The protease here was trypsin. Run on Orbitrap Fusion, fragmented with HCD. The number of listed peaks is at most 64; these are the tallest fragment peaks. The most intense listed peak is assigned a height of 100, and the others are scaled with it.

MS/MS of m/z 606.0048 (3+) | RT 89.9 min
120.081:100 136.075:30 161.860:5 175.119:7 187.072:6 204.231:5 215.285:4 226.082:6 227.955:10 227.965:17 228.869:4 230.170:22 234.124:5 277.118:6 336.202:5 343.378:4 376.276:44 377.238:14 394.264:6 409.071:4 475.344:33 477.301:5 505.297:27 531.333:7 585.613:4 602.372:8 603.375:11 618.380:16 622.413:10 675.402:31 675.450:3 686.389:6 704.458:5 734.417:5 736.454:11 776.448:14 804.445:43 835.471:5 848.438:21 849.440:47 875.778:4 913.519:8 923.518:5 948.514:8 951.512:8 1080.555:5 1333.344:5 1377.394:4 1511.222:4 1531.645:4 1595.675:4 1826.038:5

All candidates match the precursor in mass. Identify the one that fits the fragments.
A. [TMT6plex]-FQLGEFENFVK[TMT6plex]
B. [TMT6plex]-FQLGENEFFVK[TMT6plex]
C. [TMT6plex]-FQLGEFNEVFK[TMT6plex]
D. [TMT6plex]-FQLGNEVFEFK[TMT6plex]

The answer is A, [TMT6plex]-FQLGEFENFVK[TMT6plex].

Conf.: 0.99
Fragment annotation: 120.081 is imm. F | 187.072 is internal GE | 230.170 is intact tag | 277.118 is internal EF | 376.276 is y1+ | 377.238 is b1+ | 475.344 is y2+ | 477.301 is a2+ | 505.297 is b2+ | 618.380 is b3+ | 622.413 is y3+ | 675.402 is b4+ | 736.454 is y4+ | 776.448 is a5+ | 804.445 is b5+ | 923.518 is a6+ | 951.512 is b6+ | 1080.555 is b7+